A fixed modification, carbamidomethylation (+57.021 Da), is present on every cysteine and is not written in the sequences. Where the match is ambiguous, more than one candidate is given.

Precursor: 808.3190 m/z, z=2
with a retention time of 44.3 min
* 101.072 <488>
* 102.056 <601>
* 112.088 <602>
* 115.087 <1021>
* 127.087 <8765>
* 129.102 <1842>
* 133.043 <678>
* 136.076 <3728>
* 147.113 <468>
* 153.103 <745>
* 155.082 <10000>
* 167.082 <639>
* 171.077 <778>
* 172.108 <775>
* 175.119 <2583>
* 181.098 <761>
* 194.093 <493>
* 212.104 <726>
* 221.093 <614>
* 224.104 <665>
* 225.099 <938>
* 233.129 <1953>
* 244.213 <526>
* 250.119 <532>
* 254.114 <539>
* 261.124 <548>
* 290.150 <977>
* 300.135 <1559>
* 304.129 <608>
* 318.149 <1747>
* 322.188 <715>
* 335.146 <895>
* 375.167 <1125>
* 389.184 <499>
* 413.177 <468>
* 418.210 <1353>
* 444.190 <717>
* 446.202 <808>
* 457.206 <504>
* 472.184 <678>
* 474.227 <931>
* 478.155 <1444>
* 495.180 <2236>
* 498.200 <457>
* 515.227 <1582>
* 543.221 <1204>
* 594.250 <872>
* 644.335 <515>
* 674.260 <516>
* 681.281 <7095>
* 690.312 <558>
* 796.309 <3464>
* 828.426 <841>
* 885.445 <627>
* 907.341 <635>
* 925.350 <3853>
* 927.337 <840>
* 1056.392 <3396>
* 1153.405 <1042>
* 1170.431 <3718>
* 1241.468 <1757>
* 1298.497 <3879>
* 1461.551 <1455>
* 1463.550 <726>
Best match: GPYGANMEDSVCCR (confident)
Modifications: only the fixed ones
Chemical formula: C63H98N20O24S3
Calculated mass: 1614.6225 Da
Error: +0.6 ppm
Backbone bonds with an ion: 12 of 13
Taxon: Homo sapiens
Residues whose order the peaks leave open: G1-P2
Annotated peaks: immonium E at 102.056 | immonium R-NH3 at 112.088 | a2 at 127.087 | immonium C(cam) at 133.043 | immonium Y at 136.076 | b2 at 155.082 | y1 at 175.119 | YG internal at 221.093 | PY-CO internal at 233.129 | PY internal at 261.124 | a3 at 290.150 | b3-H2O at 300.135 | b3 at 318.149 | y2 at 335.146 | b4 at 375.167 | PYGA internal at 389.184 | a5 at 418.210 | b5 at 446.202 | y3-NH3 at 478.155 | y3 at 495.180 | b6-NH3 at 543.221 | y4 at 594.250 | b7-NH3 at 674.260 | y5 at 681.281 | y6 at 796.309 | y7-H2O at 907.341 | y7 at 925.350 | y8 at 1056.392 | y9-NH3 at 1153.405 | y9 at 1170.431 | y10 at 1241.468 | y11 at 1298.497 | y12 at 1461.551

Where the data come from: Taxon: Homo sapiens. Recorded for this sample: material: primary macrophages; treatment: influenza A virus infection (H3N2 Udorn); time: 6 h; extract: phosphopeptide enrichment (iron affinity); method: Q Exactive positive DDA top10 HCD, 110 min gradient. Precursor fragmentation: HCD.